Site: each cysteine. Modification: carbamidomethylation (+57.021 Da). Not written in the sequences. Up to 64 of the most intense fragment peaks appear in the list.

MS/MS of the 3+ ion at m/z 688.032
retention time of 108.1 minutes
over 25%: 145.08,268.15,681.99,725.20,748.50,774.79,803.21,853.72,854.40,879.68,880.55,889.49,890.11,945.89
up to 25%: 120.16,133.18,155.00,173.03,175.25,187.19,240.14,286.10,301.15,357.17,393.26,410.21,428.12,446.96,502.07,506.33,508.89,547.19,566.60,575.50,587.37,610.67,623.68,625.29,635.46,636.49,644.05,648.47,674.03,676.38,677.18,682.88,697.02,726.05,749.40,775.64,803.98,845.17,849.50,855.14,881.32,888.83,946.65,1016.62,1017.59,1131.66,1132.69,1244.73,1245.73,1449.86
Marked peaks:
175.25 y1 +R
393.26 y3 +FA
506.33 y4 +L
635.46 y5 +E
748.50 y6 +L
879.68 y7 +M
1016.62 y8 +H
508.89 y8++
1131.66 y9 +D
566.60 y9++
1244.73 y10 +L
725.20 y12++ +GF
774.79 y13++ +V
803.21 y14++ +G
853.72 y15++ +T
945.89 y17++ +IA
173.03 b2 +AT
286.10 b3 +I
357.17 b4 +A
268.15 b3-H2O
145.08 a2
681.99 p-H2O+++
120.16 imm. F
636.49 y5 13C
749.40 y6 13C
1245.73 y10 13C
Candidates, best first: {"ATIATGVGFLDHMLELFAR": "99%"}
Modified residues: none | Elemental formula: C94H148N24O26S | Calculated mass: 2061.0717 Da | Bond coverage: 15 of 18 | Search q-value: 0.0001 | Organism: Methylorubrum extorquens | Neutral mass: 2061.074 Da | Order taken from the database: A1-T2, G8-F9, F17-A18

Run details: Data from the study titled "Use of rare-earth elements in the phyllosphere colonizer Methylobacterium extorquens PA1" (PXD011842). The sample material stems from Methylorubrum extorquens PA1. Conditions of this sample: strain: PA1; material: bacterial cells; setting: in planta (Arabidopsis thaliana phyllosphere). The digestion used trypsin. How were the spectra acquired? On Orbitrap Fusion, using HCD. Fragment tolerance: 0.5 m/z.